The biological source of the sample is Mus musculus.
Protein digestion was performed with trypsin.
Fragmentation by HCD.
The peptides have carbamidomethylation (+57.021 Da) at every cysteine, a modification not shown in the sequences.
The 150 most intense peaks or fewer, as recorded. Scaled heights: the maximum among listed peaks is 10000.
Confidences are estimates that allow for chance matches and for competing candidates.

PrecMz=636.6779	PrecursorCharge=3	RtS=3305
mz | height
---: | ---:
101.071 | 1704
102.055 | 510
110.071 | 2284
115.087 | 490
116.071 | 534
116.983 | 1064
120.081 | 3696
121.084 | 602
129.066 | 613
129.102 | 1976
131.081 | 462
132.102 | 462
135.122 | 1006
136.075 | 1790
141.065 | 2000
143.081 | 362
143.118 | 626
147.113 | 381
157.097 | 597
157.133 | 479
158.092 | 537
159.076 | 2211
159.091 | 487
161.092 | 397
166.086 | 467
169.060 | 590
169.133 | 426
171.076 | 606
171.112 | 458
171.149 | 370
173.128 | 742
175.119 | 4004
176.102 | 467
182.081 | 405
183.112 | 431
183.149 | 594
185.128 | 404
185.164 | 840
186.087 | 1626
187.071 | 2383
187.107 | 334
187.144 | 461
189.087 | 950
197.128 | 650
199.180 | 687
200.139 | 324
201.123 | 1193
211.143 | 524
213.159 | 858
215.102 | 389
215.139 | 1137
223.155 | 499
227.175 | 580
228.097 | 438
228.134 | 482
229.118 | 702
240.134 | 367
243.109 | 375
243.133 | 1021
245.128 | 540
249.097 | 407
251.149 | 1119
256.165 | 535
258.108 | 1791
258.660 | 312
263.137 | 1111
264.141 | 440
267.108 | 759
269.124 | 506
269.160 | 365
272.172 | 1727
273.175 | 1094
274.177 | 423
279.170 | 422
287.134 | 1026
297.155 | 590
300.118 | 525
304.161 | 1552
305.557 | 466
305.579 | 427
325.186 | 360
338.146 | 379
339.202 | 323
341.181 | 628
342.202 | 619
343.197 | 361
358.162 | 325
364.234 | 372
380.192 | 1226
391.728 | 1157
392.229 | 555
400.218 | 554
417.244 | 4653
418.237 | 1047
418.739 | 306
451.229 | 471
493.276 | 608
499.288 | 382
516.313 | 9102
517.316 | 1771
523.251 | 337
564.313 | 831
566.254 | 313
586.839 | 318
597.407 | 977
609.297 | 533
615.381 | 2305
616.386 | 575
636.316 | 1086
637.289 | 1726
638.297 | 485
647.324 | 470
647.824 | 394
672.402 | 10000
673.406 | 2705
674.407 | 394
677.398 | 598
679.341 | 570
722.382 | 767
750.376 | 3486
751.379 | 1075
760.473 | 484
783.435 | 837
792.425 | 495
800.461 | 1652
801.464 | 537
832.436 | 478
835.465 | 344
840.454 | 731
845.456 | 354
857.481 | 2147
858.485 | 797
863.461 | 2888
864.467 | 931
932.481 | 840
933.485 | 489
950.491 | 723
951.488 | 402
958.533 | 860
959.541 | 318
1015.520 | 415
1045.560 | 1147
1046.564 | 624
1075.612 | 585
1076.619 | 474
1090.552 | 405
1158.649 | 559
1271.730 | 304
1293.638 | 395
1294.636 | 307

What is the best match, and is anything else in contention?
ADALEHLLSTGQGVVLER
P(correct): 0.99
Close rivals: none found

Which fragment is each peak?
y6+ 672.402; y4+ 516.313; y3+ 417.244; y1+ 175.119; b7+ 750.376; b8+ 863.461; y6+ iso1 673.406; b2+ 187.071; y5+ 615.381; imm(H) 110.071; a2+ 159.076; y8+ 857.481; internal GV-CO 129.102; b3+ 258.108; y4+ iso1 517.316; imm(Q) 101.071; y7+ 800.461; internal GQ 186.087; y2+ 304.161; internal LEH 380.192; internal LS 201.123; y7-H2O++ 391.728; y10+ 1045.560; internal LE-CO 215.139; internal HL 251.149; b7+ iso1 751.379; y2-NH3+ 287.134; internal LE 243.133; internal ST 189.087; b8+ iso1 864.467; y9+ 958.533; internal VL 213.159; internal VL-CO 185.164; b9-H2O+ 932.481; y7-NH3+ 783.435; y8+ iso1 858.485; a7+ 722.382; internal EH 267.108; internal LS-CO 173.128; y8-NH3+ 840.454; b9+ 950.491; internal LL-CO 199.180; y10+ iso1 1046.564; internal VLE 342.202; internal LEHL 493.276; internal ST-H2O 171.076; internal GV 157.097; b2-H2O+ 169.060; internal LL 227.175; y5+ iso1 616.386; y11+ 1158.649; y7-H2O++ iso1 392.229; y3-NH3+ 400.218; y1-NH3+ 158.092; y7+ iso1 801.464; internal GVV 256.165; imm(E) 102.055; internal HL-CO 223.155; b9-H2O+ iso1 933.485; internal AL-CO 157.133; internal ALEH 451.229; b13++ 647.324; internal LS-H2O 183.112; internal EH-H2O 249.097; b11-H2O+ 1090.552; internal AL 185.128; b9+ iso1 951.488; internal ST-CO 161.092; b13+ 1293.638; b13++ iso1 647.824; y6+ iso2 674.407; y4-NH3+ 499.288; internal GQG 243.109; internal HLL 364.234; b8-H2O+ 845.456; a8+ 835.465; y9+ iso1 959.541; y4++ 258.660; b13+ iso1 1294.636; y12+ 1271.730

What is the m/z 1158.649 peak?
The identity of the m/z 1158.649 peak is y11+: the last 11 residues (LSTGQGVVLER), charge 1+.

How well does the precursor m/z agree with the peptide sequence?
Theoretical m/z = 636.6777, thus error = +0.3 ppm.

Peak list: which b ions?
b2, b3, b7, b8, b9 and b13.